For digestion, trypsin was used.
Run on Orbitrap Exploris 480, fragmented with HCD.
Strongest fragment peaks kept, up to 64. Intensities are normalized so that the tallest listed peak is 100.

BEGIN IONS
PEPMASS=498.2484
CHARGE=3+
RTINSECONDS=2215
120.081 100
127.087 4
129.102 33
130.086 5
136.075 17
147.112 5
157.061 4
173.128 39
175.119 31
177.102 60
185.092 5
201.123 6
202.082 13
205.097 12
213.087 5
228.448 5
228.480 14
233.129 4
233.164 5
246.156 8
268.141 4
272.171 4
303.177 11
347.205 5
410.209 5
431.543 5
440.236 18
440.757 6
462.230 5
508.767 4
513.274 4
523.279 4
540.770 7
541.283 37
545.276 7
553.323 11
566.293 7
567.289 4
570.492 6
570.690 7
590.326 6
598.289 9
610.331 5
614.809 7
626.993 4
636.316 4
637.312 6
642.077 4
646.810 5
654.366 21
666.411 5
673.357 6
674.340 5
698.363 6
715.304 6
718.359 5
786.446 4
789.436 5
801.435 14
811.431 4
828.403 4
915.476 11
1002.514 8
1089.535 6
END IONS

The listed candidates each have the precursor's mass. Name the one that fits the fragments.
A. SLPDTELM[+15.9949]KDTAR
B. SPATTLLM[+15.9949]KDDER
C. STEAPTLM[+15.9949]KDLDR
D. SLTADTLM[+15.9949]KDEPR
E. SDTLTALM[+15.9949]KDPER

It's A: SLPDTELM[+15.9949]KDTAR. b and y ions matched: 9 for A, 2 for B, 1 for C, 4 for D and 1 for E.

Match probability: 0.99
Labelled peaks: 173.128 [a2], 175.119 [y1], 201.123 [b2], 246.156 [y2], 347.205 [y3], 431.543 [y11^3+], 462.230 [y4], 540.770 [y9^2+], 590.326 [y5], 598.289 [y10^2+], 614.809 [y11-CH4SO^2+], 646.810 [y11^2+], 673.357 [y6-CH4SO], 786.446 [y7-CH4SO]
Another precursor seems to contribute: GFSNSSNFITHQR (3+, m/z 498.91): 205.097 [b2], 303.177 [y2], 440.236 [y3], 541.283 [y4], 654.366 [y5], 801.435 [y6], 915.476 [y7], 1002.514 [y8], 1089.535 [y9]